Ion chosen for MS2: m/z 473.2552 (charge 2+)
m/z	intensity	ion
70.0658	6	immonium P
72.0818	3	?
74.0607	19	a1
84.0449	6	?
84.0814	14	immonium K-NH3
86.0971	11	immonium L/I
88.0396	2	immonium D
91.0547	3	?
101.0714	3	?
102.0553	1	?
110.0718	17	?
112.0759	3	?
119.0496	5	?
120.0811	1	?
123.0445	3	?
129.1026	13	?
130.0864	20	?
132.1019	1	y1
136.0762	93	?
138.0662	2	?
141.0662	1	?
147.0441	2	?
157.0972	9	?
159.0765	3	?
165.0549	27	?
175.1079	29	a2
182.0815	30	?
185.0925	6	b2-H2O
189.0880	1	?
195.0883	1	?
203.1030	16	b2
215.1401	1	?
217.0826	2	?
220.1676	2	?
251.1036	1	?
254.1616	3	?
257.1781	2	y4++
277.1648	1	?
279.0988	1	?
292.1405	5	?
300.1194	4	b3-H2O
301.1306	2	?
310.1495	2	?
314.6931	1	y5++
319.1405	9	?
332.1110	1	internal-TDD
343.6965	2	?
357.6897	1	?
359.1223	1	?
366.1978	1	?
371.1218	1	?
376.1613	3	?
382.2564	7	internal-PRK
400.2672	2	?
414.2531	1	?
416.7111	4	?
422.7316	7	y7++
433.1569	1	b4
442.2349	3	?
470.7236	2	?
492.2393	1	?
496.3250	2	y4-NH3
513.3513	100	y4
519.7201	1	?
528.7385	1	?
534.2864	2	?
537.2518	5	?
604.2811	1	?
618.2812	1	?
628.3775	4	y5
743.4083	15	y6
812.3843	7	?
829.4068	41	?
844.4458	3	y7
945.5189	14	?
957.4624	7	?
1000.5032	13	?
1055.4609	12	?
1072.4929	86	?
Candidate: TTDDPRKL
Probability: 0.99
Next best: none close
Error: +3.3 ppm | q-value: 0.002 | Protein: Cell division cycle 5-like protein (CDC5L, Q99459) | Precursor neutral mass: 944.496 Da

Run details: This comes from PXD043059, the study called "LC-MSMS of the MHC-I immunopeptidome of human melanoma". The sample originates from Homo sapiens. Protease treatment was omitted before the peptides were measured. Mass spectrometer used: orbitrap.